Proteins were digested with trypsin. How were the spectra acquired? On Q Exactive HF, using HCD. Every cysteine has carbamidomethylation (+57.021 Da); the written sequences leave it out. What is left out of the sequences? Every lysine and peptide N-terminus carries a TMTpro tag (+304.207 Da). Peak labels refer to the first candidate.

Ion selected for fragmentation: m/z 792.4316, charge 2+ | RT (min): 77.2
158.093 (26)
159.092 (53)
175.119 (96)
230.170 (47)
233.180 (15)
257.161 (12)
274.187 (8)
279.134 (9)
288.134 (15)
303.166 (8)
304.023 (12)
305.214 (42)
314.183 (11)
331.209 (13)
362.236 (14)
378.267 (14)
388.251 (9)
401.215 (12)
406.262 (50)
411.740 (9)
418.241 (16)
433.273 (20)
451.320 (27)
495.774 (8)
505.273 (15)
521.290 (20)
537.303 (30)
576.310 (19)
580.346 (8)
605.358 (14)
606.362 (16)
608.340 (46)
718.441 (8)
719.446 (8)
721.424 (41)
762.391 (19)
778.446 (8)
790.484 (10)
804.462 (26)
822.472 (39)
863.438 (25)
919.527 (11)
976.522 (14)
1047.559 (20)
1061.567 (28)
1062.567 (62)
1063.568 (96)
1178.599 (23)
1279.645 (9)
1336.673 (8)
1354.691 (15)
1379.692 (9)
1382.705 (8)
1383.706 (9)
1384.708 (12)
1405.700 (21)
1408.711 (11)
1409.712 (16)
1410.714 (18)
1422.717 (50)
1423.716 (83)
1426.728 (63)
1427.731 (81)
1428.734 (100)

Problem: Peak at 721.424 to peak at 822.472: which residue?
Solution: Difference 101.048, in line with threonine (T) (residue mass 101.048).

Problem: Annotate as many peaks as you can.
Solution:
  158.093 y1-NH3
  159.092 imm(W)
  175.119 y1
  257.161 y2-NH3
  274.187 y2
  305.214 tag ion
  314.183 y3-NH3
  331.209 y3
  378.267 a1
  401.215 y4-NH3
  406.262 b1
  418.241 y4
  505.273 y5
  537.303 b2
  576.310 y6
  580.346 a3
  608.340 b3
  721.424 b4
  762.391 y7
  804.462 b5-H2O
  822.472 b5
  863.438 y8
  976.522 y9
  1047.559 y10
  1178.599 y11

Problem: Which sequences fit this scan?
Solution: TMALTWASSGVR
Confidence in the match: 99%

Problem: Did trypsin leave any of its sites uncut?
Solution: No, none.

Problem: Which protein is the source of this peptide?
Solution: Peroxisomal trans-2-enoyl-CoA reductase (Pecr, Q9WVK3), residues 184 to 195.

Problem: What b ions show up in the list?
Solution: b1, b2, b3, b4 and b5.

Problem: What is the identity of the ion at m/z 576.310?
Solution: Assignment for m/z 576.310: y6, i.e. the last 6 residues (ASSGVR), charge 1+.